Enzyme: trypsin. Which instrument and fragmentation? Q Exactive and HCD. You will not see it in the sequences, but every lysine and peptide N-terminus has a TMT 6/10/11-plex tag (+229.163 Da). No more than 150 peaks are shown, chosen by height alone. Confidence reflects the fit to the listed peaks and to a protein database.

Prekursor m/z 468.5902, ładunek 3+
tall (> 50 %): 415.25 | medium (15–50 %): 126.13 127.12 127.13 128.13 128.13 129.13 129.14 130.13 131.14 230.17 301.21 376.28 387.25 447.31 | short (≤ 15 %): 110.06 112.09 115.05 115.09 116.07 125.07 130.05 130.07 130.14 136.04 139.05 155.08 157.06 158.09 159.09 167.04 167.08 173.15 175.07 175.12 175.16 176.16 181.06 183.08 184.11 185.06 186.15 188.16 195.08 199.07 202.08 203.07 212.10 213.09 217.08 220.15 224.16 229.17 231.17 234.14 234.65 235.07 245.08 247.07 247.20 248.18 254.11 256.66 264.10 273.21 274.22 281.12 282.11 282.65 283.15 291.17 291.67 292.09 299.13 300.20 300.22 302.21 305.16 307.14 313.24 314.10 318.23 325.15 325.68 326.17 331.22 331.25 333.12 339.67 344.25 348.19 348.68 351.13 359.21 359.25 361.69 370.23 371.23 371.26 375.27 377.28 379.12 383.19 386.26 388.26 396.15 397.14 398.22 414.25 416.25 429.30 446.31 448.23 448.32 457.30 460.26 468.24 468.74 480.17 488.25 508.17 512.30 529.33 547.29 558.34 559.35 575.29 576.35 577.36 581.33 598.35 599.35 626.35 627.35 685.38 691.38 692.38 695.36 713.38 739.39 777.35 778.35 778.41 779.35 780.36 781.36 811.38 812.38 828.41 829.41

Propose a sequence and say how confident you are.
ANPNSDEAK (prob. 99%)

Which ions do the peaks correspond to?
tag reporter	126.13
tag reporter	127.12
tag reporter	127.13
tag reporter	128.13
tag reporter	128.13
tag reporter	129.13
tag reporter	129.14
tag reporter	130.13
tag reporter	130.14
tag reporter	131.14
internal-SD-CO	175.07
internal-NP-CO	184.11
internal-SD-H2O	185.06
internal-NS	202.08
internal-SD	203.07
internal-NP	212.10
internal-DE-CO	217.08
y2^2	224.16
whole tag	230.17
whole tag M+1	231.17
internal-DE	245.08
a1	273.21
a1 M+1	274.22
internal-PNS-H2O	281.12
internal-PNS	299.13
b1	301.21
b1 M+1	302.21
y1-NH3	359.25
y1	376.28
y1 M+1	377.28
a2	387.25
a2 M+1	388.26
b2-NH3	398.22
b2	415.25
b2 M+1	416.25
y2-H2O	429.30
y2	447.31
y2 M+1	448.32
b3	512.30
y3-H2O	558.34
y3-H2O M+1	559.35
y3	576.35
y3 M+1	577.36
a4	598.35
a4 M+1	599.35
b4	626.35
b4 M+1	627.35
a5	685.38
y4	691.38
y4 M+1	692.38
b5-H2O	695.36
b5	713.38
y5	778.41
b6-NH3	811.38
b6-NH3 M+1	812.38
b6	828.41
b6 M+1	829.41

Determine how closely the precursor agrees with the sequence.
Calc. m/z 468.5892, error +2.1 ppm.